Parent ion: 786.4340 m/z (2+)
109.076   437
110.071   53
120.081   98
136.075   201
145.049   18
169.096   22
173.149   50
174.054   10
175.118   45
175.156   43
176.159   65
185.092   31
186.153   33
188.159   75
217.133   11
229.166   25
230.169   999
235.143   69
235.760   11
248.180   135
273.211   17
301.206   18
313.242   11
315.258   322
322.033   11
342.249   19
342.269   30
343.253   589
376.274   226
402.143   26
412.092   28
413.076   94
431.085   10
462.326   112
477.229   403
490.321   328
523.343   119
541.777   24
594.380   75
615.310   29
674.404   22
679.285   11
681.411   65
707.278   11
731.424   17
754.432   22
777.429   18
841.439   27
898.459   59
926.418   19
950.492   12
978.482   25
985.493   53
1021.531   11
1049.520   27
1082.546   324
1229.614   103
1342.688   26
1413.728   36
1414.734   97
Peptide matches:
1) (+229.16)-LFPSGC(+57.02)SAFK(+229.16): 99%
Modified residues: a TMT 6/10/11-plex tag on the N-terminus, carbamidomethylation on C6 and a TMT 6/10/11-plex tag on K10 | Molecular formula: C67[13C]8H116N14[15N]2O18S | Mass error: -3.1 ppm | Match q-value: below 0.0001 | From protein: Dedicator of cytokinesis protein 11 (Dock11, A2AF47) | Residues: 1658-1667 | Taxon: Mus musculus | Measured neutral mass: 1570.853 Da | Order not fixed by the main ion series: none
Assigned peaks: [(120.081, "imm. F"), (185.092, "PS internal"), (230.169, "cleaved tag"), (315.258, "a1"), (343.253, "b1"), (376.274, "y1"), (402.143, "PSGC(+57.02) internal"), (462.326, "a2"), (490.321, "b2"), (523.343, "y2"), (541.777, "y8++"), (594.380, "y3"), (615.310, "y9++"), (674.404, "b4"), (681.411, "y4"), (731.424, "b5"), (777.429, "parent-H2O++"), (841.439, "y5"), (898.459, "y6"), (950.492, "a7"), (978.482, "b7"), (985.493, "y7"), (1021.531, "a8"), (1049.520, "b8"), (1082.546, "y8"), (1229.614, "y9")]

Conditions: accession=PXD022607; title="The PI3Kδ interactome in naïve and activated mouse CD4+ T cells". Source organism: Mus musculus. Experimental condition: material: CD4+ T cell blasts; extract: streptavidin affinity purification; mixed: p110δ-AviTag vs control pull-down, unstimulated vs TCR-stimulated. Proteolysis was carried out with trypsin. Spectra were acquired by HCD fragmentation; the instrument was Q Exactive Plus.